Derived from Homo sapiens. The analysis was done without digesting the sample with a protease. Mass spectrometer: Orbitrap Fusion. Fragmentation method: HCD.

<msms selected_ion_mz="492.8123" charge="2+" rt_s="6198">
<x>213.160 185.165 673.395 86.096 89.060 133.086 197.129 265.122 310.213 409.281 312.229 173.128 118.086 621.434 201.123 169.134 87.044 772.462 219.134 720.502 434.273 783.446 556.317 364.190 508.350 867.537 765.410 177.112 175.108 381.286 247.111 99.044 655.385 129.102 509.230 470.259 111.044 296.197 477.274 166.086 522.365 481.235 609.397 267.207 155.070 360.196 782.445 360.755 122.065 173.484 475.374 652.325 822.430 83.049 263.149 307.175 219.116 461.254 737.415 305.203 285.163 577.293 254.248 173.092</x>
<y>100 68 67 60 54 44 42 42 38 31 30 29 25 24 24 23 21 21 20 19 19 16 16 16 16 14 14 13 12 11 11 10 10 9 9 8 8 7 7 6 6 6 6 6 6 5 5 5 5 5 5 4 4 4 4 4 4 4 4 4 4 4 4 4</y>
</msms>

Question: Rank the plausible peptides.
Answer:
#1 VLVPVLVM(+15.99)V	0.99

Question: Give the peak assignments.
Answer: [(86.096, "imm. L/I"), (118.086, "y1"), (169.134, "internal VP-CO"), (185.165, "a2"), (197.129, "internal VP"), (201.123, "y2-CH4SO"), (213.160, "b2"), (247.111, "y2-H2O"), (265.122, "y2"), (296.197, "internal VPV"), (310.213, "internal LVP"), (312.229, "b3"), (360.196, "internal LVM(+15.99)"), (364.190, "y3"), (381.286, "a4"), (409.281, "b4"), (477.274, "y4"), (508.350, "b5"), (556.317, "internal PVLVM(+15.99)"), (609.397, "y6-CH4SO"), (621.434, "b6"), (673.395, "y6"), (720.502, "b7"), (772.462, "y7"), (867.537, "b8")]

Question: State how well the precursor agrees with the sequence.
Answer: The theoretical value, m/z 492.8117, yields a relative error of +1.1 ppm.

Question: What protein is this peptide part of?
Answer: Discoidin, CUB and LCCL domain-containing protein 2 (DCBLD2, Q96PD2), residues 532 to 540.